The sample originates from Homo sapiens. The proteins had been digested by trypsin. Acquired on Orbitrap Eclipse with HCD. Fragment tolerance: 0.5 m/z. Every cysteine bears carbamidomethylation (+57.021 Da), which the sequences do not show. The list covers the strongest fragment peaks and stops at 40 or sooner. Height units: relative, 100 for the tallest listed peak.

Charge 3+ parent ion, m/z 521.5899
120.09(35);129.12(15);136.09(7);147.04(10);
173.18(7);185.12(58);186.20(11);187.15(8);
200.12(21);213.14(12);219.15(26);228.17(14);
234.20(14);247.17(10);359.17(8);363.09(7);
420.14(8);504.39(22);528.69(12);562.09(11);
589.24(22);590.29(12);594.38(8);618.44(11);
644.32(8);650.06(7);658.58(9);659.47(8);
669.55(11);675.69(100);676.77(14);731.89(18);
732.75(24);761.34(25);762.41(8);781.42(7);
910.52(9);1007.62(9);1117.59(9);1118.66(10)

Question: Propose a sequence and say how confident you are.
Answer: {"VFEMFQHNQLNR": "99%"}

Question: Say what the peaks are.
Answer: 644.32 = y5+; 781.42 = y6+; 528.69 = y8++; 594.38 = y9++; 732.75 = y11++; 247.17 = b2+; 650.06 = y10-H2O++; 219.15 = a2+; 120.09 = immonium F

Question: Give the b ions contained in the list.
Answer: b2.